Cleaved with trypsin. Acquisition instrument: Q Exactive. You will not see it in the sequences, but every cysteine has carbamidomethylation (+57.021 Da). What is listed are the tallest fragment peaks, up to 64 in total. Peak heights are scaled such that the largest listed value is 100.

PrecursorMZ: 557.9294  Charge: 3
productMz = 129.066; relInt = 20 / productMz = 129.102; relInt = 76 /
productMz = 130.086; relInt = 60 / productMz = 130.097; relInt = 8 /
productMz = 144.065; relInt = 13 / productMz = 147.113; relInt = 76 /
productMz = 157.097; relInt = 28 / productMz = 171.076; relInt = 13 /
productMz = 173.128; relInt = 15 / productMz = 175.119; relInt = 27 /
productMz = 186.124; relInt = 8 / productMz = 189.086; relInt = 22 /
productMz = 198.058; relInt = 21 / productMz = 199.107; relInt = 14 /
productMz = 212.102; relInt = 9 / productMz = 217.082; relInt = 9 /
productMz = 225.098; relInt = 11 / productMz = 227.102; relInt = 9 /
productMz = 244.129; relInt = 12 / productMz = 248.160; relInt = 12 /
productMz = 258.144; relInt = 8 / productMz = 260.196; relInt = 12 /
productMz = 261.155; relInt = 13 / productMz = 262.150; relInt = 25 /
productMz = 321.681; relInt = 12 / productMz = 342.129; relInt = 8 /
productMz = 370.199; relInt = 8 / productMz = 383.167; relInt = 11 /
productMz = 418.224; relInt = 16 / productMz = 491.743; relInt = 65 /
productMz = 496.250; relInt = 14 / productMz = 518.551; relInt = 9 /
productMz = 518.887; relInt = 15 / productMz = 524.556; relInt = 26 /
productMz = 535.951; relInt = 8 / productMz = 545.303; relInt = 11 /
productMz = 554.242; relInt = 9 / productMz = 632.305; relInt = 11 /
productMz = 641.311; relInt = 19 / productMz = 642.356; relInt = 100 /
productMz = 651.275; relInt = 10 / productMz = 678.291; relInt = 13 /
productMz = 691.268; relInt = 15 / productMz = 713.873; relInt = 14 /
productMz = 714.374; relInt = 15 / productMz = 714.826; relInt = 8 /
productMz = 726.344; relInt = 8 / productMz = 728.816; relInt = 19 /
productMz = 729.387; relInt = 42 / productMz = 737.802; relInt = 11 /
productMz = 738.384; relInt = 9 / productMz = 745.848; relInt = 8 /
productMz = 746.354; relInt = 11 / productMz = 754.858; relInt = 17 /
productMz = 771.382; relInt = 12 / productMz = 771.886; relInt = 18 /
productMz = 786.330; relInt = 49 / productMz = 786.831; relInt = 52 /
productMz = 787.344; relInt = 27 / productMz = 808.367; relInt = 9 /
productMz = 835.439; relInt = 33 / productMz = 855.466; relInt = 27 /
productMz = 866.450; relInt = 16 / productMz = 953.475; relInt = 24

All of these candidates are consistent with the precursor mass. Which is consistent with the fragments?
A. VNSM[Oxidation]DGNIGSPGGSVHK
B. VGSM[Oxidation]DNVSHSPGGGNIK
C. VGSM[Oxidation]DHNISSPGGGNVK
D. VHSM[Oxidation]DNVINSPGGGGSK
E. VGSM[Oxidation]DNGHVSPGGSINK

VGSM[Oxidation]DNVSHSPGGGNIK, candidate B. The counts of b and y ions that match are 1 for A, 12 for B, 5 for C, 1 for D and 6 for E.

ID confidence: 99%
Labelled peaks: 147.113 = y1, 260.196 = y2, 545.303 = y6, 642.356 = y7, 321.681 = y7²⁺, 729.387 = y8, 866.450 = y9, 953.475 = y10, 641.311 = y13²⁺, 714.826 = y14²⁺, 157.097 = b2, 244.129 = b3, 130.086 = y1-NH3, 632.305 = y13-H2O²⁺, 129.102 = a2, 212.102 = int(PGG), 383.167 = int(PGGGN), 496.250 = int(PGGGNI)